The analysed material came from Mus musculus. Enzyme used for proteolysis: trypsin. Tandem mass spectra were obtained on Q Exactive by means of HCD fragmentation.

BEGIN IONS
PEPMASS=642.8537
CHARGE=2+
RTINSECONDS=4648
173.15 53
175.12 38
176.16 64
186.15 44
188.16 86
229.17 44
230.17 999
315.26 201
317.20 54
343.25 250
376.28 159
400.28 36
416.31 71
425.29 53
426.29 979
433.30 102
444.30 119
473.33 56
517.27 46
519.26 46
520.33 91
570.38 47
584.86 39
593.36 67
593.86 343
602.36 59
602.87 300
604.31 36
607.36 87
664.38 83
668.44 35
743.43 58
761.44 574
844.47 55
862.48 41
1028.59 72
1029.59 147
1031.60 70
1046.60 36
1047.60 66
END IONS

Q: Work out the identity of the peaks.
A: y1 +K[TMT6plex] at 376.28, y2 +G at 433.30, y3 +S at 520.33, y4 +S at 607.36, y5 +G at 664.38, y6 +P at 761.44, b1 +[TMT6plex]-L at 343.25, y6-H2O at 743.43, y7-H3PO4 at 844.47, b2-H3PO4 at 426.29, a1 at 315.26, precursor-H3PO4++ at 593.86, tag ion at 230.17

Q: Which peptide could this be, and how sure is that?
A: {"[TMT6plex]-LT[Phospho]PGSSGK[TMT6plex]": 0.99}

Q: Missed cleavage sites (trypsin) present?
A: No site was missed.

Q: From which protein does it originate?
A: G protein-regulated inducer of neurite outgrowth 1 (Gprin1, Q3UNH4), residues 255 to 262.

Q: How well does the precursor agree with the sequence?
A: We calculate m/z 642.8519, so the error is +2.8 ppm.

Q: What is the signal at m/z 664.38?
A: Ion y5 is the peak at m/z 664.38: the last 5 residues (GSSGK), charge 1+.